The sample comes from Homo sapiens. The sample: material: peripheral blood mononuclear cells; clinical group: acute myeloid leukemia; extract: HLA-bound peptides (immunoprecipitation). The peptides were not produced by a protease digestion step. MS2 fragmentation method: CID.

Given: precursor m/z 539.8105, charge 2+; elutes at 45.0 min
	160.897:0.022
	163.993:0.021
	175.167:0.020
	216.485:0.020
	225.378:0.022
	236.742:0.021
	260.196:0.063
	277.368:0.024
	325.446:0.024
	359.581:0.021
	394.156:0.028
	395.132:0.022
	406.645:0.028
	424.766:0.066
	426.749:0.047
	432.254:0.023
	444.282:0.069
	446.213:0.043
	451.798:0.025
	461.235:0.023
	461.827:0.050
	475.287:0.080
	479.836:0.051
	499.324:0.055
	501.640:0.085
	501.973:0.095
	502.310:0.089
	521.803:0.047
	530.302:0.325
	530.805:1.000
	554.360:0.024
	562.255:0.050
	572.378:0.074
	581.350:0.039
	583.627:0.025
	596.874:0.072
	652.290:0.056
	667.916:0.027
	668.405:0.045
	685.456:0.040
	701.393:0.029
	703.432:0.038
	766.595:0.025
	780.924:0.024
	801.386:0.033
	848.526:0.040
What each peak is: y7++ = 424.766, y4 = 444.282, y8++ = 475.287, precursor-H2O++ = 530.805, y5 = 572.378, y6 = 685.456, y7 = 848.526
Sequence: ETYIKPISK
Certainty: confident, 99%
Competing matches: n/a
Modified residues: none | Precursor error: -0.5 ppm | Residues the ladder does not order: P6-K9